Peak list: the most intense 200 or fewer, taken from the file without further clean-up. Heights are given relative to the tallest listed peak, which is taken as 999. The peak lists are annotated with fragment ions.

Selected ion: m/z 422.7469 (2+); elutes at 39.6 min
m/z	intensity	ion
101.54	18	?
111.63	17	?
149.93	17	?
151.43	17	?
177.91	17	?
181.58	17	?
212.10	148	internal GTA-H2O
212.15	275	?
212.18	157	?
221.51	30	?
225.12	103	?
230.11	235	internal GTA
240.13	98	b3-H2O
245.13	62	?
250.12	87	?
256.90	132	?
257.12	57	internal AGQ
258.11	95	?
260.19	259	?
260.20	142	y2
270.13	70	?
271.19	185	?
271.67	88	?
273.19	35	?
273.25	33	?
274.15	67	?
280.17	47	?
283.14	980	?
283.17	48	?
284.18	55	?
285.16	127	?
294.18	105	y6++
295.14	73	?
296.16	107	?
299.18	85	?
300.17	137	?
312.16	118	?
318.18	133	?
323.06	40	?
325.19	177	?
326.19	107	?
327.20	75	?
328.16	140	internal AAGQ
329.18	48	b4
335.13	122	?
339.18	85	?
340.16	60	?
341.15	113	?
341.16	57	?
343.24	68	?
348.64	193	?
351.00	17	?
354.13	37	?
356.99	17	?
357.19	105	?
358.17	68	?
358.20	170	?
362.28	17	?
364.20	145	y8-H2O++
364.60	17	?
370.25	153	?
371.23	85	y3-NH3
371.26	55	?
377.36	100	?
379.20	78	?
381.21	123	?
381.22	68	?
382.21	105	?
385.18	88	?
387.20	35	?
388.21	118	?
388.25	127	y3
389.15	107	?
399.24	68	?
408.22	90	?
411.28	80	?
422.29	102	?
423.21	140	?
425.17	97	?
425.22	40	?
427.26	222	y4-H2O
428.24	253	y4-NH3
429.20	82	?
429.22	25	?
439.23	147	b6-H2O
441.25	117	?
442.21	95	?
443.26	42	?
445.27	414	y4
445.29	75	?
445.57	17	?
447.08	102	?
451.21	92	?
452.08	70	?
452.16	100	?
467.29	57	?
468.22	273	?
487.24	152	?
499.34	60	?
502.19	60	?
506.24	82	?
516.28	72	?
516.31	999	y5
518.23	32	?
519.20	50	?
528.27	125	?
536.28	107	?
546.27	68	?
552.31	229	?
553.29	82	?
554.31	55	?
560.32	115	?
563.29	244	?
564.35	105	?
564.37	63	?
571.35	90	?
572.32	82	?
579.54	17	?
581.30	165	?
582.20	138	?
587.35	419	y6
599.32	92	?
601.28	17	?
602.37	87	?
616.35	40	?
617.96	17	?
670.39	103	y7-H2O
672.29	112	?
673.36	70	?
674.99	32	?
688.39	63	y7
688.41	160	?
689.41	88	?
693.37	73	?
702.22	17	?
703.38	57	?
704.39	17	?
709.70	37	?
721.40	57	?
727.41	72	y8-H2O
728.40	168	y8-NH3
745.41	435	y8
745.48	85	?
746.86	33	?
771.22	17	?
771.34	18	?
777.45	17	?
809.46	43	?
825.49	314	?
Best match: VGTAAGQIK - 99%
Mods: none
Molecular formula: C36H65N11O12
Calculated monoisotopic mass: 843.4814 Da
Precursor mass error: -2.6 ppm
Explained intensity: 28%
Precursor neutral mass: 843.479 Da
Peptide ends: one end was not made by the enzyme
Order taken from the database: I8-K9

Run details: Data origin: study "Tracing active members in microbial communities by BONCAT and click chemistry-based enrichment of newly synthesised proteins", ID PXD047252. Species in the dataset: Saccharomyces cerevisiae and Escherichia coli str. K-12 substr. W3110. Sample details: extract: newly synthesised protein eluate (amino acid-blocked streptavidin beads). Enzymatic digestion was performed using trypsin. Recorded on Bruker Daltonics timsTOF series.